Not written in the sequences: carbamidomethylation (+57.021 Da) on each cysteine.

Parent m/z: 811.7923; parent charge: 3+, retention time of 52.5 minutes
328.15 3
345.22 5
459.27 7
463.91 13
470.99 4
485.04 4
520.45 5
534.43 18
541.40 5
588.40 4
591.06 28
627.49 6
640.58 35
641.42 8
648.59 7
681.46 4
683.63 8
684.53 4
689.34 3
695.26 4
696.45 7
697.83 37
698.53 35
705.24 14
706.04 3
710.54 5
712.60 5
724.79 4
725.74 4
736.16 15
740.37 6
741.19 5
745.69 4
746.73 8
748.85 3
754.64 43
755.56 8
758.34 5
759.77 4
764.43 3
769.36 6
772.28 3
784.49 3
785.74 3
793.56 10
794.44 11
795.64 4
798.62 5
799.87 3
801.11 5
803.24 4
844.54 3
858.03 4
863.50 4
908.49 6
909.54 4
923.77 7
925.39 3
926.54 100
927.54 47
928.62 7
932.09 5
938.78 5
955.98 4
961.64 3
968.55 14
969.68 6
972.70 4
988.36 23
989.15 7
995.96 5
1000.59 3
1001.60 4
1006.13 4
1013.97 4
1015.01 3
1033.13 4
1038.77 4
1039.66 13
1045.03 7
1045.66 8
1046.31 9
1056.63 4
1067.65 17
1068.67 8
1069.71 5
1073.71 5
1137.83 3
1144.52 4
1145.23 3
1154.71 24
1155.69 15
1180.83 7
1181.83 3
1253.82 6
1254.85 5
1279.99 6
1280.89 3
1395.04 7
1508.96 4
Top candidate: IAQKELADVVLVDIPQLENPTK, firm, 99%
Mods: none
Precursor mass error: +1.0 ppm
Explained intensity: 56%
Backbone bonds with an ion: 9 of 21
Assigned peaks: 926.54 = y8+; 927.54 = y8+ M+1; 754.64 = b14++; 697.83 = b13++; 640.58 = b12++; 591.06 = b11++; 1154.71 = y10+; 988.36 = b18++ or y18-H2O++; 534.43 = b10++; 1067.65 = b10+; 1155.69 = y10+ M+1; 968.55 = b9+; 1039.66 = y9+; 463.91 = y8++; 794.44 = b15-H2O++ or b15-NH3++; 1068.67 = b10+ M+1; 459.27 = y4+; 1180.83 = b11+; 969.68 = b9+ M+1; 1253.82 = y11+; 1279.99 = b12+; 627.49 = y11++; 345.22 = y3+; 1254.85 = y11+ M+1; 588.40 = y5+; 1280.89 = b12+ M+1; 1181.83 = b11+ M+1

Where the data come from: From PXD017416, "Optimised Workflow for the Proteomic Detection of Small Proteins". Derived from Bacillus subtilis subsp. subtilis str. 168. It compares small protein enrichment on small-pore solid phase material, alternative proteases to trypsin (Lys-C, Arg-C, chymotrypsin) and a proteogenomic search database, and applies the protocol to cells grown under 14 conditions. The sample: strain: 168 trp+; material: cells (intracellular proteins); extract: Arg-C digest; method: LTQ Orbitrap Elite, CID. The enzyme used for digestion was trypsin. The technique used to fragment the peptides was CID. Expect fragment mass errors of up to 0.5 m/z.